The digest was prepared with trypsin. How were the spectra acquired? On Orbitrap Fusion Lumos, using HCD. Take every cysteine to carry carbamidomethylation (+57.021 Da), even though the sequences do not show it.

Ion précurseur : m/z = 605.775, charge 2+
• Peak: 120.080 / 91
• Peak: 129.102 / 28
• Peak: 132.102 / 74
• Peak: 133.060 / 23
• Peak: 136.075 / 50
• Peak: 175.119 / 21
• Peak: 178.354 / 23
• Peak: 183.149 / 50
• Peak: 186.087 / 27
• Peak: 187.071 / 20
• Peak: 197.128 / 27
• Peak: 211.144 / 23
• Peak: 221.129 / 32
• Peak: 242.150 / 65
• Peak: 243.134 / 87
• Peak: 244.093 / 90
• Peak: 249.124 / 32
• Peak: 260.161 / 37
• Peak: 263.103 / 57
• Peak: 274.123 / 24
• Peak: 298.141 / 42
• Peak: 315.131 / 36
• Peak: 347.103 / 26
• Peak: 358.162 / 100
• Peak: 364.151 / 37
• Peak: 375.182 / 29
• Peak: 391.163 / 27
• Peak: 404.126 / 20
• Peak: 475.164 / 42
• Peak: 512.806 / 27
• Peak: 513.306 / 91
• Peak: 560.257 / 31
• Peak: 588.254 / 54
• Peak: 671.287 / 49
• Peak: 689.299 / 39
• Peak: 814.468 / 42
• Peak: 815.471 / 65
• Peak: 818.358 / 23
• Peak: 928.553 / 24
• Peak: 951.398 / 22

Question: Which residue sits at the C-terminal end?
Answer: Leucine or isoleucine, L/I.

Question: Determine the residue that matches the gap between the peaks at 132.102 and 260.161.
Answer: The two peaks differ by 128.059; this matches glutamine (Q), residue mass 128.059.

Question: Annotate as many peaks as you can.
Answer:
mz,ion
132.102,y1
260.161,y2
375.182,y3
186.087,b3
315.131,b4
475.164,b5
588.254,b6
689.299,b7
951.398,b9
242.150,y2-H2O
243.134,y2-NH3
358.162,y3-NH3
671.287,b7-H2O
818.358,b8-H2O
187.071,int GE
221.129,int TF-CO
244.093,int DQ
249.124,int TF
263.103,int FD
274.123,int CL
347.103,int GEC
364.151,int TFD
391.163,int FDQ
404.126,int GGEC
120.080,immonium F

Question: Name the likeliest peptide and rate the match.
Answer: AGGECLTFDQL (prob. 99%)

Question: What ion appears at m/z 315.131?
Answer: The m/z 315.131 peak is b4, meaning the first 4 residues (AGGE), charge 1+.

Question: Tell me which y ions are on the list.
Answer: y1, y2 and y3.

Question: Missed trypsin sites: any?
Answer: No, none.

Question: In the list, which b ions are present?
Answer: b3, b4, b5, b6, b7 and b9.